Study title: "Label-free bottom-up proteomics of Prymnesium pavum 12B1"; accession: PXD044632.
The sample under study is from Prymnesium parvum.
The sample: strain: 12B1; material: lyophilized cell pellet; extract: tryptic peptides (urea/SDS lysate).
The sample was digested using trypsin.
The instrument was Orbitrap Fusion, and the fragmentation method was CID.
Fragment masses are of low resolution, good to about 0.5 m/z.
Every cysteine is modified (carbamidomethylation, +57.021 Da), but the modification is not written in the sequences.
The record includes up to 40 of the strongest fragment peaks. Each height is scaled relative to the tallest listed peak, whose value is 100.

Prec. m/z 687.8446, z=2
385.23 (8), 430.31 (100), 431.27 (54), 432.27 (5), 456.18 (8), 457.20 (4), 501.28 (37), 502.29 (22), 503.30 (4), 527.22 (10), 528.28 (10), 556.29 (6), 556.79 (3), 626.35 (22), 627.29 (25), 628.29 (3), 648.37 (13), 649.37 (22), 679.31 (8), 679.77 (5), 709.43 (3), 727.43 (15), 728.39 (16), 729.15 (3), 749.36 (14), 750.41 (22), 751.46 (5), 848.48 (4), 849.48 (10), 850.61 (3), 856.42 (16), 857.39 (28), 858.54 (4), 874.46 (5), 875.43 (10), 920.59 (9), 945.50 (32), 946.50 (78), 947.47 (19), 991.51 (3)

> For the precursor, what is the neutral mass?
M = (m/z − 1.00728) × 2 = 1373.675 Da.

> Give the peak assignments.
ion	m/z
y4	430.31
y5 +A	501.28
y6 +F	648.37
y7 +T	749.36
y8 +V	848.48
b4	385.23
b5 +A	456.18
b6 +A	527.22
b7 +V	626.35
b8 +T	727.43
b9 +F	874.46
b10 +A	945.50
b8-H2O	709.43
b9-H2O	856.42

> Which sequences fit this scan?
(+42.01)-AAEAAAVTFAPGEK, probability 99%

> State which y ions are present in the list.
y4, y5, y6, y7 and y8.

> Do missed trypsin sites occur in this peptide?
No missed cleavages.

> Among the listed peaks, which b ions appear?
b4, b5, b6, b7, b8, b9 and b10.

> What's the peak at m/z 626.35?
It is b7 at m/z 626.35: the first 7 residues (AAEAAAV), charge 1+.